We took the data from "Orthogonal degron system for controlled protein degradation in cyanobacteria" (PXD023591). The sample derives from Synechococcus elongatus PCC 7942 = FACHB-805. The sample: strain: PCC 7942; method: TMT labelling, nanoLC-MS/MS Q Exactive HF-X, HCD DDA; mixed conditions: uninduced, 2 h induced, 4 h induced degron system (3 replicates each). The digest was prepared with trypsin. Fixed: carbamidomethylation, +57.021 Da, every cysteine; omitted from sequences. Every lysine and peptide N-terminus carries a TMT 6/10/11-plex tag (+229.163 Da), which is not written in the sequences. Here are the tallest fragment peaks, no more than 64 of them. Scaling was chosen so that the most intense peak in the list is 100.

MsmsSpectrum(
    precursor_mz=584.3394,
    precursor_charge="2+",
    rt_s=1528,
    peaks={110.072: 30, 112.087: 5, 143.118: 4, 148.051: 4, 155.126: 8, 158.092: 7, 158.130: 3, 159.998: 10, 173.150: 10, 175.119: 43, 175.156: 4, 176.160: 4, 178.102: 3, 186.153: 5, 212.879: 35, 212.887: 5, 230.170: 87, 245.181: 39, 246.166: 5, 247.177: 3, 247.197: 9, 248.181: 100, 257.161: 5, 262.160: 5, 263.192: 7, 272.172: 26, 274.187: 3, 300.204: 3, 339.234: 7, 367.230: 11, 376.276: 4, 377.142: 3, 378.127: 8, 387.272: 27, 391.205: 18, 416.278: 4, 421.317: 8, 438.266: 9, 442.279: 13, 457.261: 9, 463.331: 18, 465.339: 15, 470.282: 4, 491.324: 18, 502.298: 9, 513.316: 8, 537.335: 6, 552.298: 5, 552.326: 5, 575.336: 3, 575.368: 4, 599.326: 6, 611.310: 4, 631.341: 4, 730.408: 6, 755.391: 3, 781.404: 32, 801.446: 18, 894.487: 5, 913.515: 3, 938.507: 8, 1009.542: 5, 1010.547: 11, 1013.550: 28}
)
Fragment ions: y1 +R at 175.119; y2 +V at 274.187; y3 +L at 387.272; y4 +D at 502.298; y5 +E at 631.341; y6 +V at 730.408; y7 +A at 801.446; b1 +H at 367.230; b2 +A at 438.266; b3 +V at 537.335; b5 +ED at 781.404; b5²⁺ at 391.205; b6 +L at 894.487; y1-NH3 at 158.092; y2-NH3 at 257.161; a1 at 339.234; parent-H2O²⁺ at 575.336; imm. H at 110.072; imm. R-NH3 at 112.087; intact tag at 230.170
Candidates, best first:
1. HAVEDLVR [99%]
Theoretical neutral mass: 1166.6611 Da
Share of listed intensity explained: 41%
Backbone bonds with an ion: 7 of 7
Protein: Uncharacterized protein (Synpcc7942_2380, Q31KK9)
Observed mass: 1166.664 Da